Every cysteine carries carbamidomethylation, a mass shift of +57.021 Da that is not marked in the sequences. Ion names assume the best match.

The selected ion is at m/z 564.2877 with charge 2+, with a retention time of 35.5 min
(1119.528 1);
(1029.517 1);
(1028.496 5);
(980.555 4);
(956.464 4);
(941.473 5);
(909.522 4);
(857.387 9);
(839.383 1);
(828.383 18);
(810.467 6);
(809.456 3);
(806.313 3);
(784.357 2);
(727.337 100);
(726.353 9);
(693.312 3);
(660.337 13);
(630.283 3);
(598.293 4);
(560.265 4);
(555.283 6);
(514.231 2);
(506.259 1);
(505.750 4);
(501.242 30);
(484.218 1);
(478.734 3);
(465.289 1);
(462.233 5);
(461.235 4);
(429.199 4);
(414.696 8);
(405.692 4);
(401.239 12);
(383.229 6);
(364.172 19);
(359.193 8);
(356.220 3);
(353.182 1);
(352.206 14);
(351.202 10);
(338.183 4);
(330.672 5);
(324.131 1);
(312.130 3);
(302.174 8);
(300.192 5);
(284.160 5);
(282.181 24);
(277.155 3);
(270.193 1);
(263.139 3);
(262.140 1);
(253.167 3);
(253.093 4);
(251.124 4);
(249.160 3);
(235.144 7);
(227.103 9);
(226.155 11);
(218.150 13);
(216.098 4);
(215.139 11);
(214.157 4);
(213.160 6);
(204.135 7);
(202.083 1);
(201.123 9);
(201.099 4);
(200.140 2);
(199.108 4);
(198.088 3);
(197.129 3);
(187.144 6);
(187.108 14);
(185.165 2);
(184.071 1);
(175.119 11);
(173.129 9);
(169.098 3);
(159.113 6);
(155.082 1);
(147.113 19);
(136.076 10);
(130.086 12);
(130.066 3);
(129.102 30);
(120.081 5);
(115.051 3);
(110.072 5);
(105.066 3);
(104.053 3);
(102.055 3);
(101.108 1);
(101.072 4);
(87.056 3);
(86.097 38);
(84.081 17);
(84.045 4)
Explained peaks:
  84.05 Imm-E-H2O
  86.10 Imm-L/I
  87.06 int. GG-CO
  102.06 Imm-E
  115.05 int. GG
  155.08 int. PG
  159.11 a2
  169.10 b2-H2O
  173.13 int. SL-CO
  175.12 y1
  187.11 b2
  187.14 int. LT-CO
  197.13 int. LT-H2O
  199.11 int. TP
  201.12 int. SL
  215.14 int. LT
  227.10 int. PE
  251.12 y5++
  282.18 b3-H2O
  284.16 int. SLT-H2O
  300.19 b3
  302.17 int. SLT
  364.17 y7++
  383.23 b4-H2O
  401.24 b4
  405.69 y8-H2O++
  414.70 y8++
  462.23 y9-H2O++
  484.22 y5-NH3
  501.24 y5
  505.75 y10-H2O++
  555.28 p-H2O++
  630.28 y6
  727.34 y7
  828.38 y8
  941.47 y9
  1028.50 y10
Match: VSLTPEPGGDR
ID confidence: high
Mods: none
Molecular formula: C47H78N14O18
Share of listed intensity explained: 55%
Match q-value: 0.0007
Residues the ladder does not order: P7-D10

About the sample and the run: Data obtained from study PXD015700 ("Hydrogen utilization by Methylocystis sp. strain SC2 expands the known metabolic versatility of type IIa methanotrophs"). In terms of species, the sample is from Methylocystis hydrogenophila. Conditions of this sample: strain: SC2; material: cells. Digestion enzyme: trypsin. Spectrometer: Q Exactive.